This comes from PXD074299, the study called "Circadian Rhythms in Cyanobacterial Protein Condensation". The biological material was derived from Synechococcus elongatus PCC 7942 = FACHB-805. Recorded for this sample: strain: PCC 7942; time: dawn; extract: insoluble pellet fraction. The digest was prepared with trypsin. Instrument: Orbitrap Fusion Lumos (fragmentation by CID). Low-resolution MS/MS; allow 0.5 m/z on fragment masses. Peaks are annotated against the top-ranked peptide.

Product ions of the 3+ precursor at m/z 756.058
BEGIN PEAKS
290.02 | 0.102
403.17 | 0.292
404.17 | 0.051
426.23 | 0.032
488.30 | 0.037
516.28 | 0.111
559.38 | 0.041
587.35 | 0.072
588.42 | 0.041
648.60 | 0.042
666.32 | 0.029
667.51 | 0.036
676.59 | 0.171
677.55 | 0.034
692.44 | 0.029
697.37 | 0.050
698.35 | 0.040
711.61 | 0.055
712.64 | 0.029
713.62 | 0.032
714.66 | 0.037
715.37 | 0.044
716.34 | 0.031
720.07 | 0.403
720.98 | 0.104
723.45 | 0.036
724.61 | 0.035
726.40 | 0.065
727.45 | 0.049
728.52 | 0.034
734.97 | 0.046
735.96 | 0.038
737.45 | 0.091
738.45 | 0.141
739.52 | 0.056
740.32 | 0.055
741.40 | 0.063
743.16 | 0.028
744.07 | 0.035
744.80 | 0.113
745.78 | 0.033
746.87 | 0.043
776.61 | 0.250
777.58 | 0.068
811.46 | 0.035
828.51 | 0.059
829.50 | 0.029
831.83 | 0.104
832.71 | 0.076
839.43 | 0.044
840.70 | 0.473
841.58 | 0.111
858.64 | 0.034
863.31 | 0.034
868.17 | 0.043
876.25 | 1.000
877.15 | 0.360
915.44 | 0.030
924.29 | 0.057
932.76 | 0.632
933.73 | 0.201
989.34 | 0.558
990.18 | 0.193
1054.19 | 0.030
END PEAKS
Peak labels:
| m/z | ion |
|---|---|
| 426.23 | y3 +NHR |
| 726.40 | y6 +NAD |
| 839.43 | y7 +L |
| 676.59 | y13 2+ |
| 720.07 | y14 2+ +S |
| 776.61 | y15 2+ +L |
| 840.70 | y16 2+ +Q |
| 876.25 | y17 2+ +A |
| 932.76 | y18 2+ +L |
| 989.34 | y19 2+ +L |
| 290.02 | b2 +C(+57.02)E |
| 403.17 | b3 +L |
| 516.28 | b4 +L |
| 587.35 | b5 +A |
| 715.37 | b6 +Q |
| 828.51 | b7 +L |
| 915.44 | b8 +S |
| 697.37 | b6-H2O |
| 811.46 | b7-NH3 |
| 404.17 | b3 isotope |
| 829.50 | b7 isotope |
Top hit: C(+57.02)ELLAQLSGTGLAILNADNHR
Match confidence: firm, 99%
PTMs: carbamidomethylation on C1
Formula: C95H160N30O32S
Monoisotopic mass: 2265.1536 Da
Intensity explained: 61%
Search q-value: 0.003
Measured neutral mass: 2265.152 Da